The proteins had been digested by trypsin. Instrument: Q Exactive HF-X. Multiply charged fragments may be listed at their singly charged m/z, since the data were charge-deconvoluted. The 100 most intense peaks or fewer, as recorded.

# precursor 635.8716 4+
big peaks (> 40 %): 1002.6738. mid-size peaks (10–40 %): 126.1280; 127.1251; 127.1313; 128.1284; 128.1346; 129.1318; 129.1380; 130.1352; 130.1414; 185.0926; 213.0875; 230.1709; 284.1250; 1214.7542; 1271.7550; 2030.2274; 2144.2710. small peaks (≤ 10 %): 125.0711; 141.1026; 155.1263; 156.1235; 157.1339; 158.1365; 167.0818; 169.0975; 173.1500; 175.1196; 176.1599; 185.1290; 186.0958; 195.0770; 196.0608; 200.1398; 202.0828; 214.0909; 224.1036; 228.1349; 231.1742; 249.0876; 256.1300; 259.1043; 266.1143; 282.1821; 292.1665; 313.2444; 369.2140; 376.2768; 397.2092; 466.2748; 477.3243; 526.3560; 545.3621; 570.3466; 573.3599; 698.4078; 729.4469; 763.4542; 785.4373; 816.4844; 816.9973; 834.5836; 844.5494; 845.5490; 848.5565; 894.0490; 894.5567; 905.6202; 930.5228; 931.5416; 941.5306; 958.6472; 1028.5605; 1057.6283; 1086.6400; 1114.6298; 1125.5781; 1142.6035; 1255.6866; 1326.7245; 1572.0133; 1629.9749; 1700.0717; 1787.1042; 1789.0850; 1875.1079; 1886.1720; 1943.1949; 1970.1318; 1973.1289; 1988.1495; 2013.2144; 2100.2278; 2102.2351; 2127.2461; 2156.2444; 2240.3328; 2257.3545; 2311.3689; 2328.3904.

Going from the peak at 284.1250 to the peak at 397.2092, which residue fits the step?
The match is leucine or isoleucine (L/I): gap 113.0842, residue mass 113.0841.

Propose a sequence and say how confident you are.
DPALNSGVSQK[TMT6plex]PDPAK[TMT6plex]TK[TMT6plex]
Probability: 99%
Runners-up: none found

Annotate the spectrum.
{"126.1280": "reporter ion", "127.1251": "reporter ion", "127.1313": "reporter ion", "128.1284": "reporter ion", "128.1346": "reporter ion", "129.1318": "reporter ion", "129.1380": "reporter ion", "130.1352": "reporter ion", "130.1414": "reporter ion", "141.1026": "PA-CO internal", "157.1339": "AL-CO internal", "169.0975": "PA internal", "185.0926": "a2", "185.1290": "AL internal", "186.0958": "a2 iso1", "195.0770": "b2-H2O", "200.1398": "LN-CO internal", "202.0828": "NS internal", "213.0875": "b2", "214.0909": "b2 iso1", "228.1349": "LN internal", "230.1709": "tag ion", "231.1742": "tag ion iso1", "256.1300": "a3", "259.1043": "NSG internal", "266.1143": "b3-H2O", "282.1821": "PAL internal", "284.1250": "b3", "369.2140": "a4", "376.2768": "y1", "397.2092": "b4", "477.3243": "y2", "526.3560": "PAK[TMT6plex] internal", "570.3466": "K[TMT6plex]PD internal", "573.3599": "SQK[TMT6plex] internal", "698.4078": "QK[TMT6plex]PD internal", "834.5836": "y3", "894.0490": "y10++", "894.5567": "y10++ iso1", "905.6202": "y4", "1002.6738": "y5", "1214.7542": "y7", "1326.7245": "b11", "1572.0133": "y8", "1700.0717": "y9", "1787.1042": "y10", "1886.1720": "y11", "1943.1949": "y12", "2013.2144": "y13-NH3", "2030.2274": "y13", "2127.2461": "y14-NH3", "2144.2710": "y14", "2240.3328": "y15-NH3", "2257.3545": "y15", "2311.3689": "y16-NH3", "2328.3904": "y16"}

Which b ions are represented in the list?
b2, b3, b4 and b11.

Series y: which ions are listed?
y1, y2, y3, y4, y5, y7, y8, y9, y10, y11, y12, y13, y14, y15 and y16.

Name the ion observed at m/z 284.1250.
The peak at m/z 284.1250 is b3: the first 3 residues (DPA), charge 1+.